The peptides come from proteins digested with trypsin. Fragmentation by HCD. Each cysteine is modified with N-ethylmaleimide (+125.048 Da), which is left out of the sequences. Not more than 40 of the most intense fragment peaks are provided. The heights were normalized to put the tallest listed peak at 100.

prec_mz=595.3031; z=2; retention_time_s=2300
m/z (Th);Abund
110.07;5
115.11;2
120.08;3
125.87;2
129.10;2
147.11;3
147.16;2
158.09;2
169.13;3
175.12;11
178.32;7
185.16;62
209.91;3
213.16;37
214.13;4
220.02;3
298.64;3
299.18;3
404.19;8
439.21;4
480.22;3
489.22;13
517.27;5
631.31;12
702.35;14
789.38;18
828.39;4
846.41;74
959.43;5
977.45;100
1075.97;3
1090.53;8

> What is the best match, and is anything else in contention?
{"VLMGSANINDR": "99%"}

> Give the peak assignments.
977.45 -> y9 | 846.41 -> y8 | 185.16 -> a2 | 213.16 -> b2 | 789.38 -> y7 | 702.35 -> y6 | 489.22 -> y9(2+) | 631.31 -> y5 | 175.12 -> y1 | 404.19 -> y3 | 1090.53 -> y10 | 959.43 -> y9-H2O | 517.27 -> y4 | 828.39 -> y8-H2O | 480.22 -> y9-H2O(2+) | 158.09 -> y1-NH3

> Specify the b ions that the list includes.
b2.

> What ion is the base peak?
m/z 977.45 represents y9, namely the last 9 residues (MGSANINDR), charge 1+.

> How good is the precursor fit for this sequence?
Theory gives m/z 595.3033; the error is then -0.4 ppm.

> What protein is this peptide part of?
Phospholipase (AAT19DRAFT_16814, A0A2T0A4I3, Rhodotorula toruloides), residues 649 to 659; number of other genes with the same peptide: 3.